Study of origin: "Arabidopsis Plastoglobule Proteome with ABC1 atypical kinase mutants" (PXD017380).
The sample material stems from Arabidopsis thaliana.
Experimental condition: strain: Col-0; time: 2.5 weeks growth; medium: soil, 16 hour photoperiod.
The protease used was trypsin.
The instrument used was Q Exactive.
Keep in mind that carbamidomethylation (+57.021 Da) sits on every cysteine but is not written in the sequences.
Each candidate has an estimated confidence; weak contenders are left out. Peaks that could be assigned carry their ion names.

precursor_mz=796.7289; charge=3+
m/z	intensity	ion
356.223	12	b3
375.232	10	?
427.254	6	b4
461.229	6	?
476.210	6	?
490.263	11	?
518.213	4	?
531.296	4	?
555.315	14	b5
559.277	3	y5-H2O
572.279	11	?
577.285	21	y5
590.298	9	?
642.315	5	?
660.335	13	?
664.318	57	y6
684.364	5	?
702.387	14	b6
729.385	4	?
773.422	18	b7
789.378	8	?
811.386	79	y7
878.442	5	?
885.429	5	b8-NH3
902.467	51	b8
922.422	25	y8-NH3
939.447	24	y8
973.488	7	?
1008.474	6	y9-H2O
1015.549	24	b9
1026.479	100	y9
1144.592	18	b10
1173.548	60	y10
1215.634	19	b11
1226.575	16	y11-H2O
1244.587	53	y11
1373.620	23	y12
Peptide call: LELAQFAELEAFSQFSSDLDK (0.99)
Modified residues: none; Molecular formula: C108H162N24O37; Precursor mass error: +4.9 ppm; Explained intensity: 86%; Bonds covered: 14 of 20; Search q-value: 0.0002; Species: Arabidopsis thaliana; Residues the ladder does not order: L1-L3, S17-K21